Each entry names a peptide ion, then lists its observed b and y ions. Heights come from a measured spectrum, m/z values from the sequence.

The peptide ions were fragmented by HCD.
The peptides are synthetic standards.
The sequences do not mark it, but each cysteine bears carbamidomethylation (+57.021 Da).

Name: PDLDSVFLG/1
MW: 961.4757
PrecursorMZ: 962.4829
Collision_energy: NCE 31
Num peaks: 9
189.123 1 y2
213.087 39 b2
326.171 35 b3
336.192 2 y3
441.198 100 b4
528.230 37 b5
627.298 17 b6
774.367 15 b7
887.451 3 b8

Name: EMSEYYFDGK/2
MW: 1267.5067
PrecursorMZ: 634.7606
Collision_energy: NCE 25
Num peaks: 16
147.113 3 y1
204.134 29 y2
261.090 25 b2
319.161 36 y3
348.122 4 b3
396.682 3 y6^2+
466.230 65 y4
477.165 4 b4
504.719 10 y8^2+
570.239 4 y9^2+
629.293 100 y5
640.228 1 b5
792.356 99 y6
921.399 23 y7
1008.431 94 y8
1139.471 3 y9

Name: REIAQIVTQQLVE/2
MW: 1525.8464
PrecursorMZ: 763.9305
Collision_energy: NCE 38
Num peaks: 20
148.060 22 y1
247.129 30 y2
286.151 5 b2
356.211 23 b6^2+
360.213 2 y3
399.235 7 b3
405.745 22 b7^2+
456.269 33 b8^2+
470.272 17 b4
488.271 1 y4
520.298 6 b9^2+
584.328 24 b10^2+
598.331 74 b5
640.870 8 b11^2+
711.415 95 b6
810.483 100 b7
911.531 34 b8
1039.589 36 b9
1167.648 38 b10
1280.732 9 b11

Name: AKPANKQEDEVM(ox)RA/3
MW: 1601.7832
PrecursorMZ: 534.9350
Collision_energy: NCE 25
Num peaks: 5
200.139 15 b2
618.288 1 y10^2+
621.302 1 y5
653.806 1 y11^2+
702.333 100 y12^2+

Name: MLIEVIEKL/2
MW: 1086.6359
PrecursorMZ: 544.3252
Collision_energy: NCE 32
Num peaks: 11
132.102 19 y1
245.132 100 b2
260.197 44 y2
358.216 11 b3
389.239 23 y3
487.258 15 b4
502.324 19 y4
601.392 33 y5
730.435 59 y6
843.519 93 y7
956.603 25 y8

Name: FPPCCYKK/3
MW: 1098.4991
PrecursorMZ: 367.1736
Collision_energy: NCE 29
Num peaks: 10
147.113 34 y1
245.128 7 b2
275.208 12 y2
379.670 4 y5^2+
428.196 100 y6^2+
438.271 7 y3
476.723 29 y7^2+
598.302 21 y4
758.332 43 y5
855.385 23 y6

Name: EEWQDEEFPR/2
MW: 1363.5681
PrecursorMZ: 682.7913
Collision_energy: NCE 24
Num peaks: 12
175.119 9 y1
259.092 32 b2
272.172 82 y2
419.240 42 y3
445.172 12 b3
460.709 8 y7^2+
548.283 30 y4
553.749 85 y8^2+
677.325 47 y5
792.352 100 y6
920.411 72 y7
1106.490 35 y8

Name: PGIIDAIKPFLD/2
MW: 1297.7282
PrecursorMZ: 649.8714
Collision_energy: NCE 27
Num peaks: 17
134.045 8 y1
155.081 56 b2
247.129 14 y2
268.166 100 b3
381.250 31 b4
491.250 35 y4
496.277 29 b5
567.314 20 b6
583.353 13 b11^2+
619.345 29 y5
680.398 27 b7
732.429 15 y6
803.466 31 y7
918.493 53 y8
1031.577 33 y9
1052.614 9 b10
1201.683 10 y11

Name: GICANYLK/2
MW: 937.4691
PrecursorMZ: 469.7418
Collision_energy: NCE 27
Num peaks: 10
147.113 9 y1
171.113 18 b2
260.197 5 y2
331.143 7 b3
384.689 44 y6^2+
423.260 5 y3
441.231 3 y7^2+
537.303 11 y4
608.340 29 y5
768.371 100 y6